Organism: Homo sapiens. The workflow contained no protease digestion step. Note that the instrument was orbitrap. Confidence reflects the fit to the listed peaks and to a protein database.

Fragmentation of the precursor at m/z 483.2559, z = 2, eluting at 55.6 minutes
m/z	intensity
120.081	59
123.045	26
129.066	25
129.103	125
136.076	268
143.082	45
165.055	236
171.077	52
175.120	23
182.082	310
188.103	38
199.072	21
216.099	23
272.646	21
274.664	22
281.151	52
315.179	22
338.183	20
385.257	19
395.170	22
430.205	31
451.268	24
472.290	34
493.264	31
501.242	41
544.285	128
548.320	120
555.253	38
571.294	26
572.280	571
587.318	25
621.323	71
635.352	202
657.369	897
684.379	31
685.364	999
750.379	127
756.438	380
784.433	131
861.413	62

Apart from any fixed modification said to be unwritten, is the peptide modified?
Nope.

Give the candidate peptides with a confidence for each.
SARDAALVY, almost certain

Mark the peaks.
685.364 -> b7, 657.369 -> a7, 572.280 -> b6, 756.438 -> a8, 182.082 -> y1, 136.076 -> imm Y, 784.433 -> b8, 544.285 -> a6, 281.151 -> y2, 143.082 -> internal-AA, 501.242 -> b5, 555.253 -> b6-NH3, 430.205 -> b4, 315.179 -> b3

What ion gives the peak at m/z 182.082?
The ion at m/z 182.082 is y1, corresponding to the last residue (Y), charge 1+.

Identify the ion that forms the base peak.
m/z 685.364 is due to b7, that is, the first 7 residues (SARDAAL), charge 1+.

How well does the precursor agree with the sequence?
The theoretical m/z is 483.2562, which gives an error of -0.6 ppm.